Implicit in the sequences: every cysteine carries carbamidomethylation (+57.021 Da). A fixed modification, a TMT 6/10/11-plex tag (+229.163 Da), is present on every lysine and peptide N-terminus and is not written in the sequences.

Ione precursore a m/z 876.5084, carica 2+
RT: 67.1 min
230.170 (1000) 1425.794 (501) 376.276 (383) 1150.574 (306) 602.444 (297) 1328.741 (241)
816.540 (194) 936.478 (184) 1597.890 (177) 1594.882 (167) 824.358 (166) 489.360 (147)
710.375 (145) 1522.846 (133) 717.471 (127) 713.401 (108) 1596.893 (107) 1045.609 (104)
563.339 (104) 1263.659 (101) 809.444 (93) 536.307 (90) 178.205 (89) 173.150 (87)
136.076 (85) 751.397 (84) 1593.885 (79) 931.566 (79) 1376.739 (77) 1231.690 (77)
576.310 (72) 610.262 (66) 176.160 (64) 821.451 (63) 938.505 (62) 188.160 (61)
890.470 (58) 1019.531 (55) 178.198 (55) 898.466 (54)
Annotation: tag ion = 230.170 | y10 = 1425.794 | y1 = 376.276 | b8 = 1150.574 | y3 = 602.444 | y9 = 1328.741 | y5 = 816.540 | b6 = 936.478 | y2 = 489.360 | y4 = 717.471 | y10 2+ = 713.401 | y7 = 1045.609 | b9 = 1263.659 | y6 = 931.566 | b10 = 1376.739 | y8 = 1231.690 | internal PPWND = 610.262 | b5 = 821.451
Best hit: PPPWNDVDILK, firm, 99%
Modifications: only the fixed ones
Calculated monoisotopic mass: 1751.0024 Da
Precursor error: -0.1 ppm
Bond coverage: 10 of 10
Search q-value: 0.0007
From protein: NADH dehydrogenase [ubiquinone] iron-sulfur protein 2, mitochondrial (Ndufs2, Q91WD5)
Location: 63-73
Organism: Mus musculus
Precursor neutral mass: 1751.002 Da
Order taken from the database: none

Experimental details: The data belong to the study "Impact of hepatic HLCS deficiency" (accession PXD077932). Sample from Mus musculus. Proteolysis was carried out with trypsin. Run on Orbitrap Fusion Lumos, fragmented with HCD.